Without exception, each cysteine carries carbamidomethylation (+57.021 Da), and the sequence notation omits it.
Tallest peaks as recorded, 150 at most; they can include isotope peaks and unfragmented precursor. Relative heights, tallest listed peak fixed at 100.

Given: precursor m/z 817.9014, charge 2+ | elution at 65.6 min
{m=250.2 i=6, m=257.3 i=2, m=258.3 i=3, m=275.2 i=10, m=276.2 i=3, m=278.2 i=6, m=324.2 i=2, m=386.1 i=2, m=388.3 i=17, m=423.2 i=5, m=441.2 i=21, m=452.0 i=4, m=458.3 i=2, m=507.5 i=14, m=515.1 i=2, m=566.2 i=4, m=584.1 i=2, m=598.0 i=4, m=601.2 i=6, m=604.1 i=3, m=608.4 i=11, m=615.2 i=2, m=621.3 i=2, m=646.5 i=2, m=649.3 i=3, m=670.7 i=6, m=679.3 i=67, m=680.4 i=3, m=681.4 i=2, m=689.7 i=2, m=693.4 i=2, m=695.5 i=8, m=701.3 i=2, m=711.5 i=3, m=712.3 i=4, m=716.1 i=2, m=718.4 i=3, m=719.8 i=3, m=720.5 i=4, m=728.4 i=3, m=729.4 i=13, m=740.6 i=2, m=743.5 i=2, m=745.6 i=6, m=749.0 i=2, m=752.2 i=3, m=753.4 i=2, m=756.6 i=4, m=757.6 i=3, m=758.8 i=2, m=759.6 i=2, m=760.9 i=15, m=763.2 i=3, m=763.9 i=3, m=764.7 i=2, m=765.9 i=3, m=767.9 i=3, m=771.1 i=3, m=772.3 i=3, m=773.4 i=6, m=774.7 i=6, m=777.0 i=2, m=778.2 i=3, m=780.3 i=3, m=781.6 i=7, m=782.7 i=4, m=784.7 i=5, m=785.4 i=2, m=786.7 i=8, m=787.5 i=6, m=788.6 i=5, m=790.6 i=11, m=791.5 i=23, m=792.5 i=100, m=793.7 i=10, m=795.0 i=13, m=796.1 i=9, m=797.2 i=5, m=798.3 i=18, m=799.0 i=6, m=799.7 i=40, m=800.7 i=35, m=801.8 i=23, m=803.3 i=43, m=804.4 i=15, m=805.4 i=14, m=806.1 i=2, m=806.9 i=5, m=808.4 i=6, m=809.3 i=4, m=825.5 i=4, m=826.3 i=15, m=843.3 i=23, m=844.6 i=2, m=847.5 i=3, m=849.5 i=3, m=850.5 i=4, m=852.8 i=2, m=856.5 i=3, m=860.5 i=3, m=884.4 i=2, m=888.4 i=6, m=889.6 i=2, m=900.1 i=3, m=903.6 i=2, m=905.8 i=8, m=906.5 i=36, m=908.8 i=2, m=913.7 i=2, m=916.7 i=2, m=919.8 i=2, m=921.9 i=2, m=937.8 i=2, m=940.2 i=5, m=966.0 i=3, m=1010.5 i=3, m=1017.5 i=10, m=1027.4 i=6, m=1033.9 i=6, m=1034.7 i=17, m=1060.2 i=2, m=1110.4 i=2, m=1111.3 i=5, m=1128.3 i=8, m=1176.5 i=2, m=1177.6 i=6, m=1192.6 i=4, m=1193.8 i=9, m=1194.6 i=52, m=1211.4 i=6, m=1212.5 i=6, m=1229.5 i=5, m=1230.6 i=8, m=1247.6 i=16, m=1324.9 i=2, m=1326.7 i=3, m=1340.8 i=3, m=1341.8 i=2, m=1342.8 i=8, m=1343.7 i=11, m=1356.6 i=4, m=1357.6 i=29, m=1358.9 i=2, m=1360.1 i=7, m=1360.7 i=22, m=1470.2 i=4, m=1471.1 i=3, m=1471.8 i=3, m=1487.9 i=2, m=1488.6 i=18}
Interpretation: NYYCQNPSTLIQK(+6) - 99%
Chemical formula: C65[13C]6H109N19O23S
Calculated mass: 1633.7866 Da
Precursor mass error: +1.0 ppm
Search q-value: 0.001
Protein: Cyclin CCL1 (CCL1, P37366)
Protein's organism: Saccharomyces cerevisiae
Measured neutral mass: 1633.788 Da
Order taken from the database: L10-K13
Assignments: 507.5 y4, 608.4 y5, 695.5 y6, 792.5 y7, 906.5 y8, 1034.7 y9, 1194.6 y10, 1357.6 y11, 679.3 y11 2+, 760.9 y12 2+, 278.2 b2, 441.2 b3, 601.2 b4, 729.4 b5, 843.3 b6, 1027.4 b8, 1017.5 y9-NH3, 1177.6 y10-NH3, 423.2 b3-H2O, 584.1 b4-NH3, 712.3 b5-NH3, 826.3 b6-NH3, 1110.4 b9-H2O, 250.2 a2, 1326.7 a11, 793.7 y7 isotope

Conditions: This one is from Saccharomyces cerevisiae. The study seeks yeast proteins whose older copies are preferentially retained by mother cells at division, which may contribute to replicative aging. Virgin G1 cells were grown through one synchronized cycle while newly synthesized proteins were labelled with stable-isotope amino acids; mother and daughter cells were then separated and their proteomes analysed in three datasets, each fractionated. Conditions of this sample: run type: fraction series; material: daughter cells; time: one synchronized cell cycle from virgin G1 cells; fraction: 19. The digestion used trypsin. For these measurements the instrument was LTQ Orbitrap. Fragment m/z values are accurate only to about 0.5.